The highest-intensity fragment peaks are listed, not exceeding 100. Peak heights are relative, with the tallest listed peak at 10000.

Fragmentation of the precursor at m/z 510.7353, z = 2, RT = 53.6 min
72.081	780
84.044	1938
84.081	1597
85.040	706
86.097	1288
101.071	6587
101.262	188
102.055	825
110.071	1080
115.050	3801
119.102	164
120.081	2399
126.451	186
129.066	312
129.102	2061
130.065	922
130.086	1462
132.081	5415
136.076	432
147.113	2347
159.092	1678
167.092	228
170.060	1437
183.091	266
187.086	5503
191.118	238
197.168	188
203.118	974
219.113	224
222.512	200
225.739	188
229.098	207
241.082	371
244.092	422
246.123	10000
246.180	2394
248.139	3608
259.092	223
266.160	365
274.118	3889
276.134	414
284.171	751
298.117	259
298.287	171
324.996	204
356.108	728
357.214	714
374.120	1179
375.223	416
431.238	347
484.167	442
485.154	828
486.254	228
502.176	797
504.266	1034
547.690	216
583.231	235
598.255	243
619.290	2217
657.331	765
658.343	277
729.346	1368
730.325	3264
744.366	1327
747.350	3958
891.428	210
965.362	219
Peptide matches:
1) SWQDEEVK - 99%
Modifications: none; Bonds covered: 6 of 7; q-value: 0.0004
Matched peaks: 246.123 -> a2; 101.071 -> imm Q; 747.350 -> y6; 274.118 -> b2; 730.325 -> y6-NH3; 246.180 -> y2; 147.113 -> y1; 619.290 -> y5; 129.102 -> y1-H2O; 84.044 -> imm E-H2O; 159.092 -> imm W; 84.081 -> imm K-NH3; 130.086 -> y1-NH3; 729.346 -> y6-H2O; 374.120 -> internal DEE; 504.266 -> y4; 102.055 -> imm E; 502.176 -> internal QDEE; 72.081 -> imm V; 356.108 -> internal DEE-H2O; 357.214 -> y3-H2O; 375.223 -> y3; 486.254 -> y4-H2O

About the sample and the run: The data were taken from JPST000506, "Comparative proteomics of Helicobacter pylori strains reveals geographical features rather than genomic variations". The sample: organism: Helicobacter pylori. The digest was prepared with trypsin.